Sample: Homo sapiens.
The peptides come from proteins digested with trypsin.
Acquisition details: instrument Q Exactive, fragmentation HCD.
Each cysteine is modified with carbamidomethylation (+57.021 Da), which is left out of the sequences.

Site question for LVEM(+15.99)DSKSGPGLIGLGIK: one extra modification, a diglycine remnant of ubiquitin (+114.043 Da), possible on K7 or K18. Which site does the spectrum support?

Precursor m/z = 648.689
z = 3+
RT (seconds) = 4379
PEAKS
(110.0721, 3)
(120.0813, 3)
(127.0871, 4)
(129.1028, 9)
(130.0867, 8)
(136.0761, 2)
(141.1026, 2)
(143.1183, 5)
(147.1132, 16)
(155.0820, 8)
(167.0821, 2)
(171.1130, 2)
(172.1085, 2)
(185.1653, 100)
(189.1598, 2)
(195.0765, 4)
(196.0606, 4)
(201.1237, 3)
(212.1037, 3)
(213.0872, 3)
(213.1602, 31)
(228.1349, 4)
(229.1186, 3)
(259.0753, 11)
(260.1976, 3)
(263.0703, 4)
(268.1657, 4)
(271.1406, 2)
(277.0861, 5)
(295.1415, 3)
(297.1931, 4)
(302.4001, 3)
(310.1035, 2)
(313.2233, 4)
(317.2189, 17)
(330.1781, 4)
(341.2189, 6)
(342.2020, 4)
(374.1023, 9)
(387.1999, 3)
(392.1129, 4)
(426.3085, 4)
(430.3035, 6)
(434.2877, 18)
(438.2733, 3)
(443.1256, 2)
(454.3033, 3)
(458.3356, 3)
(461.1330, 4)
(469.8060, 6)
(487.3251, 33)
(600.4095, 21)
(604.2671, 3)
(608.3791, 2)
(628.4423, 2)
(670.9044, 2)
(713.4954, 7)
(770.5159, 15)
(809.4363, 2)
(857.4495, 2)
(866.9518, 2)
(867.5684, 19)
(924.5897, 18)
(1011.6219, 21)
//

The modification sits at K7, so the peptide is LVEM(+15.99)DSK(+114.04)SGPGLIGLGIK. Putting the modification on K7 matches y5 at 487.3251, y6 at 600.4095 and y11 at 1011.6219; putting it on K18 does not.

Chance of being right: 99%
Annotation: 185.1653 is a2, 487.3251 is y5, 213.1602 is b2, 1011.6219 is y11, 600.4095 is y6, 867.5684 is y9, 434.2877 is y9++, 924.5897 is y10, 317.2189 is y3, 147.1132 is y1, 770.5159 is y8, 259.0753 is internal EM(+15.99)-H2O, 374.1023 is internal EM(+15.99)D-H2O, 129.1028 is y1-H2O, 130.0867 is y1-NH3, 155.0820 is internal GP, 713.4954 is y7, 430.3035 is y4, 341.2189 is internal GLIG, 277.0861 is internal EM(+15.99), 143.1183 is internal GL-CO, 127.0871 is internal GP-CO, 330.1781 is internal SK(+114.04), 342.2020 is b3, 392.1129 is internal EM(+15.99)D, 228.1349 is internal GLG, 263.0703 is internal M(+15.99)D, 268.1657 is internal PGL, 201.1237 is internal VE-CO, 387.1999 is internal K(+114.04)SG, 229.1186 is internal VE, 260.1976 is y2, 212.1037 is internal GPG, 604.2671 is b5, 438.2733 is internal PGLIG, 171.1130 is internal GL, 857.4495 is y16-H2O++, 670.9044 is y13++